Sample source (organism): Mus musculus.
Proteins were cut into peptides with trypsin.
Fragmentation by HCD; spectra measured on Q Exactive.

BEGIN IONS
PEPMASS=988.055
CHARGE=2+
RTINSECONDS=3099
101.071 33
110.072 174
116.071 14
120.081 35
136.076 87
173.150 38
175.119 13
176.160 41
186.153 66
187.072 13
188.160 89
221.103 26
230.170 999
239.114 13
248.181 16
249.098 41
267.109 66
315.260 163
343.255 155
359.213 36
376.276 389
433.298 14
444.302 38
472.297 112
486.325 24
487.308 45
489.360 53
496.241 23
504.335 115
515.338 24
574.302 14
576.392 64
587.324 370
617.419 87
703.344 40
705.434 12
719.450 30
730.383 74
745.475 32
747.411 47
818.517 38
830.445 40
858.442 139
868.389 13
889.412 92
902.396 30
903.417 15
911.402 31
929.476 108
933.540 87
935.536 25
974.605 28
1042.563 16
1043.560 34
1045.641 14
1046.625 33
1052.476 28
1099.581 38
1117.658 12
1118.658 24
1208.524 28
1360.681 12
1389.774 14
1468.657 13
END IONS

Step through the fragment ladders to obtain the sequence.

Given a precursor m/z of 988.055 and a charge of 2+, the neutral mass equals 1974.095 Da.

y series, read from the C-terminus, starting from water plus a proton (19.018):
y1 376.276: +357.258 = K(+229.16)
y2 504.335: +128.059 = Q
y3 617.419: +113.084 = L/I
y4 745.475: +128.056 = Q
y6 933.540: +188.065 = a mass that would fit G + M, or S + T
y7 1046.625: +113.085 = L/I
y8 1117.658: +71.033 = A
Spacing between the final y ion and MH+: 857.44 = a gap that this step does not resolve

b fragments, read from the N-terminus, starting with one proton (1.007):
b1 343.255: +342.248 = L/I with the terminal +229.16
b2 472.297: +129.042 = E
b3 587.324: +115.027 = D
b4 730.383: +143.059 = E(+14.02)
b5 858.442: +128.059 = Q
b6 929.476: +71.034 = A
b7 1042.563: +113.087 = L/I
b8 1099.581: +57.018 = G

From b 1099.581, y 745.475 and the neutral mass: 131.05 = M

Assigned peptide (+229.16)-IEDE(+14.02)QALGMQLQK(+229.16), theoretical mass 1974.086 Da. The steps do not tell L from I, so the letters chosen there are not shown by the ladders.

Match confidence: 90%
Peak annotations: 230.17 is tag ion, 376.28 is y1, 587.32 is b3, 315.26 is a1, 343.26 is b1, 858.44 is b5, 504.34 is y2, 472.30 is b2, 929.48 is b6, 933.54 is y6, 617.42 is y3, 730.38 is b4, 487.31 is y2-NH3, 830.45 is a5, 444.30 is a2, 1099.58 is b8, 1046.63 is y7, 101.07 is imm. Q, 745.48 is y4, 486.33 is y2-H2O, 1042.56 is b7, 1117.66 is y8